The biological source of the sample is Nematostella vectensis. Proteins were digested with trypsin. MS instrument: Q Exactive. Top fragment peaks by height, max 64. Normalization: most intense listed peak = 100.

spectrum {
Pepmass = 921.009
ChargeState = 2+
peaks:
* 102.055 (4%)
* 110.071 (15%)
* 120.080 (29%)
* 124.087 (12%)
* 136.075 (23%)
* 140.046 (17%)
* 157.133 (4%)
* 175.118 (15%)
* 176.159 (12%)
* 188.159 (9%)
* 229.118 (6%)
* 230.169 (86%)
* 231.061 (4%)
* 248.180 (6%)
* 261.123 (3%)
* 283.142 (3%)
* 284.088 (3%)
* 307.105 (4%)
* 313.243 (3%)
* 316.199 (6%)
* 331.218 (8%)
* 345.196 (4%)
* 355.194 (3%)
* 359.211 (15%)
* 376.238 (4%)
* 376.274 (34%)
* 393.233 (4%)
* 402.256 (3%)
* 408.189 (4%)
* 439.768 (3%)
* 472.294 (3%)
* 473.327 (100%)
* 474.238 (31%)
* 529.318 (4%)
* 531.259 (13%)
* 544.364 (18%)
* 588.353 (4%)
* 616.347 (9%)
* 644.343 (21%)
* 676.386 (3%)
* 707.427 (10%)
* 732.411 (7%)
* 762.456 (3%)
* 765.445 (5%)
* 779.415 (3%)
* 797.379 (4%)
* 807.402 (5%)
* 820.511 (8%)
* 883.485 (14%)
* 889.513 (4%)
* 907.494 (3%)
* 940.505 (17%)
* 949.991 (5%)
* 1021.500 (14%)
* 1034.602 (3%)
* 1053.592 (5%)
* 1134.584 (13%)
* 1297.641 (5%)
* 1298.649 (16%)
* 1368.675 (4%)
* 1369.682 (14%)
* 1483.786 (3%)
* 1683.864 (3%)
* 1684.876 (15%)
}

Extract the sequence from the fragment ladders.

The neutral mass calculated from the precursor m/z 921.009 and charge 2+ is 1840.003 Da.

From a start of water plus a proton (19.018), the y ions read from the C-terminal end:
y1 376.274: +357.256 = K(+229.16)
y2 473.327: +97.053 = P
y3 544.364: +71.037 = A
y4 707.427: +163.063 = Y
y5 820.511: +113.084 = L/I
y7 1034.602: +214.091 = perhaps D + V (order unknown)
The last y ion falls 806.41 short of MH+, which corresponds to a gap (residues unknown)

b series from the N-terminal end, starting value H+ (1.007):
b1 359.211: +358.204 = E with the terminal +229.16
b2 474.238: +115.027 = D
b3 531.259: +57.021 = G
b4 644.343: +113.084 = L/I
b5 807.402: +163.059 = Y
b7 1021.500: +214.098 = perhaps D + V (order unknown)
b8 1134.584: +113.084 = L/I
b9 1297.641: +163.057 = Y
b10 1368.675: +71.034 = A
MH+ less water exceeds the last b ion by 454.33, corresponding to perhaps K(+229.16) + P (order unknown)

Partial sequence: [TMT6plex]-EDGLY<214.098>LYAPK[TMT6plex]. Any L could be I.

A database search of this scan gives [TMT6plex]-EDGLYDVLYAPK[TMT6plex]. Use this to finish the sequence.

The gap of 214.098 is DV, calculated 214.095.
The peptide's calculated mass is 1840.002 Da.

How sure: very high, 99%
Fragment annotation:
- 473.33: y_2
- 230.17: tag ion
- 376.27: y_1
- 474.24: b_2
- 136.08: Imm-Y
- 644.34: b_4
- 544.36: y_3
- 359.21: b_1
- 1021.50: b_7
- 531.26: b_3
- 1134.58: b_8
- 707.43: y_4
- 616.35: a_4
- 820.51: y_5
- 331.22: a_1
- 807.40: b_5
- 1297.64: b_9
- 1368.68: b_10
- 102.06: Imm-E
- 779.42: a_5
- 1034.60: y_7